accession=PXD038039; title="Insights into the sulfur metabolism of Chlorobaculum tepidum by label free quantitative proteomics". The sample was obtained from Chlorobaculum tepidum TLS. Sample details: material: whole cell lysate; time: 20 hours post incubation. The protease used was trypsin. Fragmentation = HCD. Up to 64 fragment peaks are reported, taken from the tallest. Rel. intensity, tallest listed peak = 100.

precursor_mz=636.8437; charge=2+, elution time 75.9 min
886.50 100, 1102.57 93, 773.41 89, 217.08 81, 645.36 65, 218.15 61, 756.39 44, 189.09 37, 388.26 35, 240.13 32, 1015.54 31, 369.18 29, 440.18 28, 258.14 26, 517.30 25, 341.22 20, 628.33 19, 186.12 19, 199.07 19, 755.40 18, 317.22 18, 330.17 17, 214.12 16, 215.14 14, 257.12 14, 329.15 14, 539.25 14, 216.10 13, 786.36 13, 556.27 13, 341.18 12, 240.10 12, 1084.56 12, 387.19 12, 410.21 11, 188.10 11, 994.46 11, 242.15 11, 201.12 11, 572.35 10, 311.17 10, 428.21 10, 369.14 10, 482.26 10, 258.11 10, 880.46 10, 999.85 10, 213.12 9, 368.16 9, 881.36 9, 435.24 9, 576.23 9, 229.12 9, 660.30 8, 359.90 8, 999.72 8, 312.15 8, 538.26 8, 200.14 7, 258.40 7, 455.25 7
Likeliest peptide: GISELQQEAVAK
Match confidence: very strong
Modified residues: none
Chemical formula: C54H93N15O20
Calculated mass: 1271.6721 Da
Error: +0.6 ppm
Bond coverage: 9 of 11
Observed mass: 1271.673 Da
Residues whose order the peaks leave open: G1-I2, A11-K12
Assigned peaks: 218.15 (y2) | 317.22 (y3) | 388.26 (y4) | 517.30 (y5) | 645.36 (y6) | 773.41 (y7) | 886.50 (y8) | 1015.54 (y9) | 1102.57 (y10) | 258.14 (b3) | 387.19 (b4) | 628.33 (b6) | 756.39 (b7) | 200.14 (y2-H2O) | 201.12 (y2-NH3) | 755.40 (y7-H2O) | 435.24 (y8-NH3^2+) | 1084.56 (y10-H2O) | 240.13 (b3-H2O) | 369.18 (b4-H2O) | 482.26 (b5-H2O) | 189.09 (int SE-CO) | 199.07 (int SE-H2O) | 217.08 (int SE) | 240.10 (int QE-H2O) | 242.15 (int LQ) | 257.12 (int QQ) | 258.11 (int QE) | 312.15 (int ISE-H2O) | 329.15 (int QEA) | 330.17 (int ISE) | 428.21 (int QEAV)